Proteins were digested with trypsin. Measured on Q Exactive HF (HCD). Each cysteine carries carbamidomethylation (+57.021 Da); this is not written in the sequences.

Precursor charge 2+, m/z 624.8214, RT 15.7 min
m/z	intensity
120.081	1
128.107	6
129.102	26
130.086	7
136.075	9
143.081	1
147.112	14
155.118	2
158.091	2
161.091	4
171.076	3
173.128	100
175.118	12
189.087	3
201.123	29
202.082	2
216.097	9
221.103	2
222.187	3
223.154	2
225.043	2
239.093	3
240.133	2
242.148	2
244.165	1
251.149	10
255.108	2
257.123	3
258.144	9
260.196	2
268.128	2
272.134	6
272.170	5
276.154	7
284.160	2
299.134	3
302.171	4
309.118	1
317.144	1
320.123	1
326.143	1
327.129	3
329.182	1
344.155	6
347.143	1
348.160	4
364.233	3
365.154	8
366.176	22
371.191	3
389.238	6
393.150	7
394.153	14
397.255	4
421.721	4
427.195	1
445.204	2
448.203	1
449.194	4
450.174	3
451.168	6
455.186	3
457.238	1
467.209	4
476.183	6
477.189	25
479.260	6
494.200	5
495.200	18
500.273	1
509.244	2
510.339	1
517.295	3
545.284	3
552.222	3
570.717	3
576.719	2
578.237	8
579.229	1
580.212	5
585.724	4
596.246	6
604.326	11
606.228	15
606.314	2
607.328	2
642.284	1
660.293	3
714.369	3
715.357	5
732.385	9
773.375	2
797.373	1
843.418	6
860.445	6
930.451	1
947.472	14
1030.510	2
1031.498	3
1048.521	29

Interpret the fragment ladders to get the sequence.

For the precursor at m/z 624.8214 in charge state 2+, the neutral mass is 1247.628 Da.

y-ion ladder, read starting at the C-terminus, from H2O plus a proton (19.018):
y1 147.112: +128.094 = K
y2 276.154: +129.042 = E
y3 389.238: +113.084 = L/I
y4 517.295: +128.057 = Q
y5 604.326: +87.031 = S
y6 732.385: +128.059 = Q
y7 860.445: +128.060 = Q
y8 947.472: +87.027 = S
y9 1048.521: +101.049 = T
Taking the last y ion from MH+ leaves 200.11 = maybe L/I + S, or T + V; order not shown

Series: b; read from: N-terminus; start: a proton (1.007):
b2 201.123: +200.116 = maybe L/I + S, or T + V; order not shown
b3 302.171: +101.048 = T

Reading, N- to C-terminus: [gap 200.116]TSQQSQLEK (unresolved stretches are given as masses). L is written for L/I.

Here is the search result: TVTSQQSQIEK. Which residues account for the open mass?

TV accounts for the 200.116 gap (calc. 200.116).
The peptide's calculated mass is 1247.636 Da.

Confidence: near certain
Peak annotations: 147.112 (y1) | 276.154 (y2) | 389.238 (y3) | 517.295 (y4) | 604.326 (y5) | 732.385 (y6) | 860.445 (y7) | 947.472 (y8) | 1048.521 (y9) | 201.123 (b2) | 302.171 (b3) | 129.102 (y1-H2O) | 130.086 (y1-NH3) | 258.144 (y2-H2O) | 500.273 (y4-NH3) | 714.369 (y6-H2O) | 715.357 (y6-NH3) | 843.418 (y7-NH3) | 421.721 (y7-H2O^2) | 930.451 (y8-NH3) | 1030.510 (y9-H2O) | 1031.498 (y9-NH3) | 284.160 (b3-H2O) | 371.191 (b4-H2O) | 173.128 (a2) | 161.091 (internal TS-CO) | 171.076 (internal TS-H2O) | 189.087 (internal TS) | 216.097 (internal SQ) | 242.148 (internal QI) | 257.123 (internal QQ) | 299.134 (internal TSQ-H2O) | 317.144 (internal TSQ) | 326.143 (internal SQQ-H2O) | 329.182 (internal SQI) | 344.155 (internal SQQ) | 445.204 (internal TSQQ) | 457.238 (internal QSQI)